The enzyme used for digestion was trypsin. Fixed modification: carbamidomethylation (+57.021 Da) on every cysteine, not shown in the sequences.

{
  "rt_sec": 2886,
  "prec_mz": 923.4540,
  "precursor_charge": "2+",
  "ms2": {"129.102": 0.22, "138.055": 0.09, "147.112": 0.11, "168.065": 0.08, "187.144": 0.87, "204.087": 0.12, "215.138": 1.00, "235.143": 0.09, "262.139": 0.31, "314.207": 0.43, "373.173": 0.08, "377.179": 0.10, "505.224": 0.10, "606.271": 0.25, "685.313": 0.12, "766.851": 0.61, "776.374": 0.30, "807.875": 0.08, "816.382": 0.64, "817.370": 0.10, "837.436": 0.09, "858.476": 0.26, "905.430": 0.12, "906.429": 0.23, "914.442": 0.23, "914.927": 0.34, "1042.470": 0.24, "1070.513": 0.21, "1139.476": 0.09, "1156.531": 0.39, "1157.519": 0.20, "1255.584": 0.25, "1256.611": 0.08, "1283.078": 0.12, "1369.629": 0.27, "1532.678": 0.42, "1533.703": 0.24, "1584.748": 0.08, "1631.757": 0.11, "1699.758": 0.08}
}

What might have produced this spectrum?
TIVYNVNHEGLTNEDK
Estimated probability: 0.99

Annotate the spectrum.
129.102 is y(1)-H2O, 147.112 is y(1), 187.144 is a(2), 215.138 is b(2), 262.139 is y(2), 314.207 is b(3), 373.173 is y(3)-H2O, 377.179 is int(VYN), 505.224 is y(4), 606.271 is y(5), 685.313 is y(12)^2, 766.851 is y(13)^2, 776.374 is y(7), 807.875 is y(14)-NH3^2, 816.382 is y(14)^2, 905.430 is y(8), 914.442 is precursor-H2O^2, 914.927 is precursor-NH3^2, 1042.470 is y(9), 1070.513 is b(9), 1139.476 is y(10)-NH3, 1156.531 is y(10), 1255.584 is y(11), 1369.629 is y(12), 1532.678 is y(13), 1584.748 is b(14), 1631.757 is y(14)

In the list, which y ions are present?
y1, y2, y4, y5, y7, y8, y9, y10, y11, y12, y13 and y14.